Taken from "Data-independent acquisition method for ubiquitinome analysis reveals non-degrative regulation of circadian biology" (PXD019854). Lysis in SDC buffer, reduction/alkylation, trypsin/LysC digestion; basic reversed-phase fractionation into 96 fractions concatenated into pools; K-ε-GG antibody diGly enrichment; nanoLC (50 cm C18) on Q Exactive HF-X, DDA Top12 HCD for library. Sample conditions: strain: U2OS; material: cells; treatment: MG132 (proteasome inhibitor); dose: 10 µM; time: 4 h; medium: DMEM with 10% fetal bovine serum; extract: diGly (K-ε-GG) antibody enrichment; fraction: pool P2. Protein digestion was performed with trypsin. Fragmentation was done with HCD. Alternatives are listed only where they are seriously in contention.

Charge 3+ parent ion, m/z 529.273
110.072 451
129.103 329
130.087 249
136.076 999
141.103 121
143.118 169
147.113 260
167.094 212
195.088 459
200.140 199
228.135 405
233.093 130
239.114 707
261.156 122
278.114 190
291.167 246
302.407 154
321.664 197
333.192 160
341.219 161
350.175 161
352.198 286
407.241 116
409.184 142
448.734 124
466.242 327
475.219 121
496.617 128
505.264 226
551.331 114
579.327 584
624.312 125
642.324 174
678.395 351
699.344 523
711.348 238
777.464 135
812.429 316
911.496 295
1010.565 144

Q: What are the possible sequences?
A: YNELLK(gg)SYQWK
ID confidence: high
Next best: nothing close

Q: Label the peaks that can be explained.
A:
ion	m/z
y1	147.113
y2	333.192
y4	624.312
y5	711.348
b2	278.114
y1-H2O	129.103
y1-NH3	130.087
Imm-Y	136.076

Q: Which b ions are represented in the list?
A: b2.